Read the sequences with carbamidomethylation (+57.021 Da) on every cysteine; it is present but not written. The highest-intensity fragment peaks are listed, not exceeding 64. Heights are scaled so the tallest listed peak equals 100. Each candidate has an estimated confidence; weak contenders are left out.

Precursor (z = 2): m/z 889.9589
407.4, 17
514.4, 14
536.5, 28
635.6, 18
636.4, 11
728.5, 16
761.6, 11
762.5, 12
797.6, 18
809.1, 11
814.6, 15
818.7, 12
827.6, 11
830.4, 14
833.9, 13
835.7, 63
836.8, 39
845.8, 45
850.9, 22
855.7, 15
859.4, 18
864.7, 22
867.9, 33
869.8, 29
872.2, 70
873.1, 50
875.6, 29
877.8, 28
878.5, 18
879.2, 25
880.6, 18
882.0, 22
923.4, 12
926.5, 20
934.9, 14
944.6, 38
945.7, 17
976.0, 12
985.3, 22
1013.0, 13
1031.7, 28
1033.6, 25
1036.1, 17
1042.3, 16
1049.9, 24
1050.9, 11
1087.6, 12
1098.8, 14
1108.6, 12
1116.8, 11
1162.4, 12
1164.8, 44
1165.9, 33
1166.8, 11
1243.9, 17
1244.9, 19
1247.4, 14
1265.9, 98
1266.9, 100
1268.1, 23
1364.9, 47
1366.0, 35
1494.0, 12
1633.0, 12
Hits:
#1 DGLEVTDDVSIVEFLK (very strong)
Mods: none
Chemical formula: C79H127N17O29
Calculated mass: 1777.8986 Da
Mass error: +2.6 ppm
Bonds covered: 10 of 15
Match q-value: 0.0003
Measured neutral mass: 1777.903 Da
Matched peaks: {"y11": 1265.9, "y7": 835.7, "y12": 1364.9, "y10": 1164.8, "y7 13C": 836.8, "b9": 944.6, "y12 13C": 1366.0, "y10 13C": 1165.9, "b10 or y9-H2O": 1031.7, "y4": 536.5, "b9-H2O": 926.5, "y5": 635.6, "y3": 407.4, "b9 13C": 945.7, "b12": 1243.9, "y8": 934.9, "b5": 514.4, "y7-NH3": 818.7, "y13": 1494.0, "b15": 1633.0, "b8-H2O": 827.6}

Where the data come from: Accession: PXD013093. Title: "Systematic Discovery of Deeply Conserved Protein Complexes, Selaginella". The sample under study is from Selaginella moellendorffii. Recorded for this sample: run type: fraction series; material: green tissue; extract: native protein extract, size exclusion chromatography; fraction: SEC fraction 30. Protease: trypsin. The measurements were made on Orbitrap Fusion Lumos. MS2 resolution: low (0.5 m/z tolerance).